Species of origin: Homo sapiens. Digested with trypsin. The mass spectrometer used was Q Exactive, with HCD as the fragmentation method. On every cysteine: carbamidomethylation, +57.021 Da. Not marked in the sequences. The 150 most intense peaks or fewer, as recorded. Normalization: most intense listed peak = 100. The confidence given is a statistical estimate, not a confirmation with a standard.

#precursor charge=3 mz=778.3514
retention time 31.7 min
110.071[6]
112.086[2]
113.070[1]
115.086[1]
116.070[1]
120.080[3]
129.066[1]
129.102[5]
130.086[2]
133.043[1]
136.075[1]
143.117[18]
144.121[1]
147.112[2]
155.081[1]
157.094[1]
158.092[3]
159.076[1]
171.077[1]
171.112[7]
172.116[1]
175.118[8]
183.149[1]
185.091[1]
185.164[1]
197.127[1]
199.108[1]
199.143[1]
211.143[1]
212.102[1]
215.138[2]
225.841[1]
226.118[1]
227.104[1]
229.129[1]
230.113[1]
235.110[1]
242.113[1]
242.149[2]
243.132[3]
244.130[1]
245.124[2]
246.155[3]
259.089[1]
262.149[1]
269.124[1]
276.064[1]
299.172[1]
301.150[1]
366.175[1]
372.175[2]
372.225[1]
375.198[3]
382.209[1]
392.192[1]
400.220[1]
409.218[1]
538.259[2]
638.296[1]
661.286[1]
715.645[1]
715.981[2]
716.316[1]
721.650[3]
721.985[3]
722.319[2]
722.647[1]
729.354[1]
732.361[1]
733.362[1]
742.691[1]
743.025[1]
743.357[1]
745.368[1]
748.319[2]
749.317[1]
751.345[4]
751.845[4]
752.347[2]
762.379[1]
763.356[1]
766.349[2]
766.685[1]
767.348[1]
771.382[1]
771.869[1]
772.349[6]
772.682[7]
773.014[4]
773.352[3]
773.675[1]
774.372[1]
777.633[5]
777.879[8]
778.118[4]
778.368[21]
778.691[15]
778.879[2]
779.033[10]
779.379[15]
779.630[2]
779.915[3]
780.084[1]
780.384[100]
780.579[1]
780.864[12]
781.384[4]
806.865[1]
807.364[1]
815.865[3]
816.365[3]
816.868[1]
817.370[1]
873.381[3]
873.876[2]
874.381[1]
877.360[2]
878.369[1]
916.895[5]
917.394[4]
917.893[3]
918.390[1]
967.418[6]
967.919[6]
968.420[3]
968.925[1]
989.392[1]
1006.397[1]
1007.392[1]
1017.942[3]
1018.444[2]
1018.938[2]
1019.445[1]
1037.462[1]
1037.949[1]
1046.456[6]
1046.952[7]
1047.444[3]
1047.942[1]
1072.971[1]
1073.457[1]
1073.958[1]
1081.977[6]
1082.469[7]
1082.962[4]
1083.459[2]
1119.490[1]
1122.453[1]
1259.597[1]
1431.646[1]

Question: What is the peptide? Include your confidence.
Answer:
1. GIAGTTSDEPERIEESGNDEAR [0.99]

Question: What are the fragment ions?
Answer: 175.118 y1, 246.155 y2, 375.198 y3, 661.286 y6, 748.319 y7, 877.360 y8, 1006.397 y9, 1119.490 y10, 638.296 y11 2+, 751.345 y13 2+, 815.865 y14 2+, 873.381 y15 2+, 916.895 y16 2+, 967.418 y17 2+, 1017.942 y18 2+, 1046.456 y19 2+, 1081.977 y20 2+, 721.650 y20 3+, 171.112 b2, 242.149 b3, 299.172 b4, 400.220 b5, 158.092 y1-NH3, 229.129 y2-NH3, 806.865 y14-H2O 2+, 1037.949 y19-NH3 2+, 1072.971 y20-H2O 2+, 1073.457 y20-NH3 2+, 382.209 b5-H2O, 143.117 a2, 372.225 a5, 772.349 p-H2O 3+, 212.102 int AGT-H2O, 230.113 int AGT, 372.175 int IEE, 112.086 immonium R-NH3, 144.121 a2 isotope, 172.116 b2 isotope, 721.985 y20 3+ isotope, 722.319 y20 3+ 2nd isotope, 722.647 y20 3+ 3rd isotope, 749.317 y7 isotope, 751.845 y13 2+ isotope, 752.347 y13 2+ 2nd isotope, 772.682 p-H2O 3+ isotope, 773.014 p-H2O 3+ 2nd isotope, 773.352 p-H2O 3+ 3rd isotope, 807.364 y14-H2O 2+ isotope, 816.365 y14 2+ isotope, 816.868 y14 2+ 2nd isotope, 817.370 y14 2+ 3rd isotope, 873.876 y15 2+ isotope, 874.381 y15 2+ 2nd isotope, 878.369 y8 isotope, 917.394 y16 2+ isotope, 917.893 y16 2+ 2nd isotope, 918.390 y16 2+ 3rd isotope, 967.919 y17 2+ isotope, 968.420 y17 2+ 2nd isotope, 968.925 y17 2+ 3rd isotope, 1007.392 y9 isotope, 1018.444 y18 2+ isotope, 1018.938 y18 2+ 2nd isotope, 1019.445 y18 2+ 3rd isotope, 1046.952 y19 2+ isotope, 1073.958 y20-NH3 2+ isotope, 1082.469 y20 2+ isotope, 1082.962 y20 2+ 2nd isotope, 1083.459 y20 2+ 3rd isotope